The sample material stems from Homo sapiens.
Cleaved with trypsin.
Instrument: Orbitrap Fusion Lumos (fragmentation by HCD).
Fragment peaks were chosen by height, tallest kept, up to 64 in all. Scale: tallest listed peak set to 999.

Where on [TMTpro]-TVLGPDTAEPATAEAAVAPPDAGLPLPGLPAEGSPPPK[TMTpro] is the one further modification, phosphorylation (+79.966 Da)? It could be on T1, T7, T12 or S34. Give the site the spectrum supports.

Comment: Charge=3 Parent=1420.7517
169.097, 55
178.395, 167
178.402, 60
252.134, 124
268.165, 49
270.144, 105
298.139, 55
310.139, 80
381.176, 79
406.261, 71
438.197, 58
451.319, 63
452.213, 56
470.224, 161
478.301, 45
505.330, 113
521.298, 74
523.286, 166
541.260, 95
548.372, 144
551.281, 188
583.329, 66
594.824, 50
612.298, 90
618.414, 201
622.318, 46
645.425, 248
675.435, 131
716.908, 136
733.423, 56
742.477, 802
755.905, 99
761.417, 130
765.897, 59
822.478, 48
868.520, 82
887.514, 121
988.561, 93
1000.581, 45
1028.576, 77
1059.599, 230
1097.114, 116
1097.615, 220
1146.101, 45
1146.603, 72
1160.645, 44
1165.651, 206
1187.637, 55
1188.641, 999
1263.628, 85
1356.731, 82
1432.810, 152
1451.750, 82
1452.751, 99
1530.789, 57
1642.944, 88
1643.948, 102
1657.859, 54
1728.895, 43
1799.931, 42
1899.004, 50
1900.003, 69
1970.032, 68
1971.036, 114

The ions y12^2+ at 765.897, y9 at 1263.628 and b18 at 1970.032 fit S34 and not T12. b8 at 1059.599, b9 at 1188.641 and y27^2+ at 1452.751 can be matched with the modification on S34, but not with it on T7. There is a fit between b3 at 618.414, b8 at 1059.599 and b9 at 1188.641 and S34, and none between b3 at 618.414, b8 at 1059.599 and b9 at 1188.641 and T1. The location is S34: [TMTpro]-TVLGPDTAEPATAEAAVAPPDAGLPLPGLPAEGS[Phospho]PPPK[TMTpro].

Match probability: 99%
Matched peaks:
m/z 451.319: y1
m/z 548.372: y2
m/z 645.425: y3
m/z 742.477: y4
m/z 1263.628: y9
m/z 1530.789: y12
m/z 765.897: y12^2+
m/z 1146.101: y20^2+
m/z 1452.751: y27^2+
m/z 406.261: b1
m/z 505.330: b2
m/z 618.414: b3
m/z 675.435: b4
m/z 887.514: b6
m/z 988.561: b7
m/z 1059.599: b8
m/z 1188.641: b9
m/z 1356.731: b11
m/z 1657.859: b14
m/z 1728.895: b15
m/z 1799.931: b16
m/z 1899.004: b17
m/z 1970.032: b18
m/z 868.520: y6-98
m/z 1165.651: y9-98
m/z 583.329: y9-98^2+
m/z 1432.810: y12-98
m/z 716.908: y12-98^2+
m/z 1642.944: y14-98
m/z 1097.114: y20-98^2+
m/z 1160.645: a9
m/z 169.097: PA internal
m/z 252.134: PAT-18 internal
m/z 268.165: LGP internal
m/z 270.144: PAT internal
m/z 298.139: AEP internal
m/z 310.139: PPD internal
m/z 381.176: APPD internal
m/z 438.197: PPDAG internal
m/z 470.224: PATAE internal
m/z 478.301: PLPGL internal
m/z 541.260: PATAEA internal
m/z 551.281: PPDAGL internal
m/z 1097.615: y20-98^2+ M+1
m/z 1146.603: y20^2+ M+1
m/z 1643.948: y14-98 M+1
m/z 1900.003: b17 M+1
m/z 1971.036: b18 M+1